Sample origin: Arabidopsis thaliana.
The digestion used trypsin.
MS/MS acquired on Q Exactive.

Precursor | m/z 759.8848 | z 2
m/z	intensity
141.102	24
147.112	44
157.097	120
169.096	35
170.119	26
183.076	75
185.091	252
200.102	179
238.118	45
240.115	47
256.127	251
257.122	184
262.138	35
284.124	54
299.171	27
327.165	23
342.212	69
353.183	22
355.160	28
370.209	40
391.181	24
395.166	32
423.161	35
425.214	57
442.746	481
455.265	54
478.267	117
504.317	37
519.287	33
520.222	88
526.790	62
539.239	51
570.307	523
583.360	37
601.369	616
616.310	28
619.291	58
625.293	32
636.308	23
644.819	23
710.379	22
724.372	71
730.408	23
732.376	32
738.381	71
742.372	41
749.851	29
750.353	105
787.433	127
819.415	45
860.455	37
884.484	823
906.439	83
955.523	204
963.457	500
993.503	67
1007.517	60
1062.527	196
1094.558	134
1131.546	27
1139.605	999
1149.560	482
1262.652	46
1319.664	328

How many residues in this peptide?
The peptide has 15 residues.

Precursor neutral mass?
Using (m/z − 1.00728) × 2, the mass is 1517.755 Da.

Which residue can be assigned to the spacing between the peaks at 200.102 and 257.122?
The distance between the peaks is 57.020, which fits the residue mass of glycine (G), 57.021.

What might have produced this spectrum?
{"AQGLSVGSSLVEEDK": 0.99}

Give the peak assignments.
{"y1": 147.11, "y2": 262.14, "y3": 391.18, "y4": 520.22, "y5": 619.29, "y6": 732.38, "y7": 819.42, "y8": 906.44, "y9": 963.46, "y10": 1062.53, "y11": 1149.56, "y12": 1262.65, "y13": 1319.66, "y14^2": 724.37, "b2": 200.10, "b3": 257.12, "b4": 370.21, "y11-H2O": 1131.55, "b2-NH3": 183.08, "b4-NH3": 353.18, "a4": 342.21, "internal-QGL": 299.17}

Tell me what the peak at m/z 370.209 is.
m/z 370.209 represents b4, namely the first 4 residues (AQGL), charge 1+.

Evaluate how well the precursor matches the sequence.
m/z calculated: 759.8859. Resulting error: -1.5 ppm.

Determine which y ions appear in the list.
y1, y2, y3, y4, y5, y6, y7, y8, y9, y10, y11, y12, y13 and y14.

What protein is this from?
Phosphoglycerate kinase 1, chloroplastic (PGK1, Q9LD57), residues 308 to 322 (not unique: other genes encoding it, 4).